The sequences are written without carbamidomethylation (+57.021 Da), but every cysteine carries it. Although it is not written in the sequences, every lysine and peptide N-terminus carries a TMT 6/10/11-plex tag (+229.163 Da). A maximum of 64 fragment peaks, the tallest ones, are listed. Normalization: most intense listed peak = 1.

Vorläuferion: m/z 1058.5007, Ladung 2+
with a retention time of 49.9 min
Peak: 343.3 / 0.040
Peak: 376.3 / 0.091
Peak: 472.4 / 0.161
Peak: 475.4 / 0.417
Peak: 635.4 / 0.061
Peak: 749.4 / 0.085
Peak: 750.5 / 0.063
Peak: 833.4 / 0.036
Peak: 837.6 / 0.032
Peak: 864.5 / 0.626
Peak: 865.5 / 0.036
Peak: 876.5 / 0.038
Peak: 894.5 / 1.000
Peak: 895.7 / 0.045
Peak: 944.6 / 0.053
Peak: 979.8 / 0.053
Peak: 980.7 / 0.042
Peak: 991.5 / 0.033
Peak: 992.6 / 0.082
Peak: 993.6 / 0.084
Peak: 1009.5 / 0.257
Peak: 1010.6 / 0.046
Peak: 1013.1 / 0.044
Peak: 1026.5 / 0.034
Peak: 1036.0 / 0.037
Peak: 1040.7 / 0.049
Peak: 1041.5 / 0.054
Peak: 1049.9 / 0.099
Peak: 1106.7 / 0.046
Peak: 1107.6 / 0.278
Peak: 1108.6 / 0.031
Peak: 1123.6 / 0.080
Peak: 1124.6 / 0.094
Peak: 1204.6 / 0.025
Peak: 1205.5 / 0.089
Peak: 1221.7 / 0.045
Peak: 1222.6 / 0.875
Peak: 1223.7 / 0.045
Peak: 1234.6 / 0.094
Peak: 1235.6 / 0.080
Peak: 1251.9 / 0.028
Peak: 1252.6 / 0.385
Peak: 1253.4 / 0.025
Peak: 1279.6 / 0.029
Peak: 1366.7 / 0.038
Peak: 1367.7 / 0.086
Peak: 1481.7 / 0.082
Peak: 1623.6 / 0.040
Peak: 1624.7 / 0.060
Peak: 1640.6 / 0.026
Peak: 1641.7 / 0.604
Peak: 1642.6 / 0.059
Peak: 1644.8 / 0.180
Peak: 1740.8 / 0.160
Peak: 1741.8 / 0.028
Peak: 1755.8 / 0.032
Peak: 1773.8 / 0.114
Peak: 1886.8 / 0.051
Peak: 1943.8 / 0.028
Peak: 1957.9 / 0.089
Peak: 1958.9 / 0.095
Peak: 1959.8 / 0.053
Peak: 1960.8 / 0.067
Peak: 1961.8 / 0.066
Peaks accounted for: b1 at 343.3, y1 at 376.3, b2 at 472.4, y2 at 475.4, b3 at 635.4, b4 at 749.4, y4 at 750.5, y5 at 837.6, b5 at 864.5, b5 iso1 at 865.5, y6-H2O at 876.5, y6 at 894.5, y7-H2O at 991.5, b6 at 992.6, y7 at 1009.5, y7 iso1 at 1010.6, y8-H2O at 1106.7, b7 at 1107.6, b7 iso1 at 1108.6, y8 at 1124.6, b8-H2O at 1204.6, b8-NH3 at 1205.5, b8 at 1222.6, b8 iso1 at 1223.7, y9-H2O at 1234.6, y9 at 1252.6, b9 at 1279.6, b10 at 1366.7, y10 at 1367.7, y11 at 1481.7, b12-H2O at 1623.6, b12-NH3 at 1624.7, b12 at 1641.7, b12 iso1 at 1642.6, y12 at 1644.8, b13 at 1740.8, b13 iso1 at 1741.8, y13-H2O at 1755.8, y13 at 1773.8
Suggested sequence: IEYNDQN(deam)DGSCDVK [likely, 65%]; alternatively IEYNDQ(deam)NDGSCDVK [long shot, 35%]
The peaks do not settle the modification site.
Protein's organism: Homo sapiens; Measured neutral mass: 2114.987 Da

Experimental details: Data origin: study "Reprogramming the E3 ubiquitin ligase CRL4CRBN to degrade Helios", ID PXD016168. Taxon: Homo sapiens. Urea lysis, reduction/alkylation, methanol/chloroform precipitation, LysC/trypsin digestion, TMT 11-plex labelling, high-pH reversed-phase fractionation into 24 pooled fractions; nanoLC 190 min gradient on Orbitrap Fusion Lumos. The sample: run type: fraction series; strain: Jurkat; material: cells; health: T-cell acute lymphoblastic leukemia cell line; time: 4 hours; tmt channels: vehicle (DMSO) x3, ALV1 1 µM, ALV2 1 µM; fraction: 16. The digestion used trypsin. MS instrument: Orbitrap Fusion Lumos | fragmentation: CID. Fragment tolerance: 0.5 m/z.